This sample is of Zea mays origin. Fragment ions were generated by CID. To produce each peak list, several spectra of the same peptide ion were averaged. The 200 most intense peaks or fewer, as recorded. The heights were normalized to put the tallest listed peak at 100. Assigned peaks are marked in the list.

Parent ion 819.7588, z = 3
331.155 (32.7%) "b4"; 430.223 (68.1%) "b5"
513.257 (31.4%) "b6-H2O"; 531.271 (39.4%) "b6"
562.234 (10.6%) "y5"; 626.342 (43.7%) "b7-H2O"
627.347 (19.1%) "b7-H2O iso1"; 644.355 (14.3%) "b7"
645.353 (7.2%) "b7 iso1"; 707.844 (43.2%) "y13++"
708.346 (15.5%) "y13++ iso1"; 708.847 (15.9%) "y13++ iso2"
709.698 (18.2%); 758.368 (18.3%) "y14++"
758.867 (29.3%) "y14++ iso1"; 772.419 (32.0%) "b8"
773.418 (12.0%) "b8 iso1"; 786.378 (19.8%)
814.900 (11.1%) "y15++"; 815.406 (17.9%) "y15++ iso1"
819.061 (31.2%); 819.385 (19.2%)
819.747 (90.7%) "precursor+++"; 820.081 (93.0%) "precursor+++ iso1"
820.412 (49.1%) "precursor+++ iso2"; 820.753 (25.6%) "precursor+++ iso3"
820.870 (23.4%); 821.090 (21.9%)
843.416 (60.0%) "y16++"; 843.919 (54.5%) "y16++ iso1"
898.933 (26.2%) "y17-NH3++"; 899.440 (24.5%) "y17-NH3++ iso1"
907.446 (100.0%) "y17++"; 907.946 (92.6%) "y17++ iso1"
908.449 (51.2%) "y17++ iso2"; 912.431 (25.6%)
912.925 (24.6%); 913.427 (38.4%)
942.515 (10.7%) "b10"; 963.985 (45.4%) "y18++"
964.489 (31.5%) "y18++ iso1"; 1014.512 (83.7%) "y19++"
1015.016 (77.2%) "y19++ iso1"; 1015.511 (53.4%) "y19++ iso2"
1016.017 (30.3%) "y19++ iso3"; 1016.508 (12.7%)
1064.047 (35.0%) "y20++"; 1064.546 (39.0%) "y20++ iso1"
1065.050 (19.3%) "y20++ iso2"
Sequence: SGSVVTIQGLTPTGYLHAIGEDNK
Certainty: probable, 90%
Modifications: none; Elemental formula: C107H173N29O37; Theoretical neutral mass: 2456.2547 Da; Bond coverage: 9 of 23; Stretches of unproven order: S1-V4, P12-I19, G20-K24